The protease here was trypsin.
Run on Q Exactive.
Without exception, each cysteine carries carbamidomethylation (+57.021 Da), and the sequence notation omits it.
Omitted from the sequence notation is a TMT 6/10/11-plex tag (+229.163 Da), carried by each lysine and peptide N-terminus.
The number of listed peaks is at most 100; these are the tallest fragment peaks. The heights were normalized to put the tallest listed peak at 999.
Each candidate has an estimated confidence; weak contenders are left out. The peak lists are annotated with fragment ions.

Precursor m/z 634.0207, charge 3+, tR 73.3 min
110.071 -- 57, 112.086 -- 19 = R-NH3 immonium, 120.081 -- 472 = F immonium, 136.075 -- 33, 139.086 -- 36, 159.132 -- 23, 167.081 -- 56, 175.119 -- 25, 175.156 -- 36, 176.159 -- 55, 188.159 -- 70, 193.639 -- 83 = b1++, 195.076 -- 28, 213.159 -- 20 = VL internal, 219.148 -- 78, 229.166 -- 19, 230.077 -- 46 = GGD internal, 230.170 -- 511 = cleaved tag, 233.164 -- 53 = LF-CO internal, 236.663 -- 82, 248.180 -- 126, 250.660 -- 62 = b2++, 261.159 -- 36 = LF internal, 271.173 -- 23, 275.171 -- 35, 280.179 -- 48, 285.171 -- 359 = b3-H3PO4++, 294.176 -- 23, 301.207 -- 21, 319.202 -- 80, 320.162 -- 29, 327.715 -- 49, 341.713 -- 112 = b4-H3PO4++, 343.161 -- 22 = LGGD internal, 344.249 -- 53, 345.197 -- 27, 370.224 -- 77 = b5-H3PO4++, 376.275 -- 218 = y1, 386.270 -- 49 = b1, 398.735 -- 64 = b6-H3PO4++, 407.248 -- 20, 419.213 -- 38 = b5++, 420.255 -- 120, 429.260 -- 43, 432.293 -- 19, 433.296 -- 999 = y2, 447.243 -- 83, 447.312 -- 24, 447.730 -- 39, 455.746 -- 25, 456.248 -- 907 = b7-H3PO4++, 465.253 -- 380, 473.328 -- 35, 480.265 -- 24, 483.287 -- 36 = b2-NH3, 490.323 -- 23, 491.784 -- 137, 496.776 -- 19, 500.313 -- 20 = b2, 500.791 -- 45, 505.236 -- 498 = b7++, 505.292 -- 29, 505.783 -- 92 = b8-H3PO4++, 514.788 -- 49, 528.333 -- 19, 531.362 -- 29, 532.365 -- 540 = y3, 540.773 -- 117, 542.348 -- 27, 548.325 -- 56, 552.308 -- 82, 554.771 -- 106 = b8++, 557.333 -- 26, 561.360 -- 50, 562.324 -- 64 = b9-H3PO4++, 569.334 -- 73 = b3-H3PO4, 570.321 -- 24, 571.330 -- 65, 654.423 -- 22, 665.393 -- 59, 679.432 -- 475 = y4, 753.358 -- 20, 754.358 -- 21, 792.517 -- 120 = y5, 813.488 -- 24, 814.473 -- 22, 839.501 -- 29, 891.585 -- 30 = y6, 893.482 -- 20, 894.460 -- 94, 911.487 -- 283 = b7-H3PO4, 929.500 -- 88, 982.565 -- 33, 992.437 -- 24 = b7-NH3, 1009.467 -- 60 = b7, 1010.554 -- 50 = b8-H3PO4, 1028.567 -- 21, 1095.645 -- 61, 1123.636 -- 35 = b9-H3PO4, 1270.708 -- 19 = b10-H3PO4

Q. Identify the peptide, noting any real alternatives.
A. {"RNS[Phospho]LGGDVLFVGK": "secure, 99%"}

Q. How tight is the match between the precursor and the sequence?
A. Calculation gives m/z 634.0201, hence an error of +0.9 ppm.

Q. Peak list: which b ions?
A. b1, b2, b5, b7 and b8.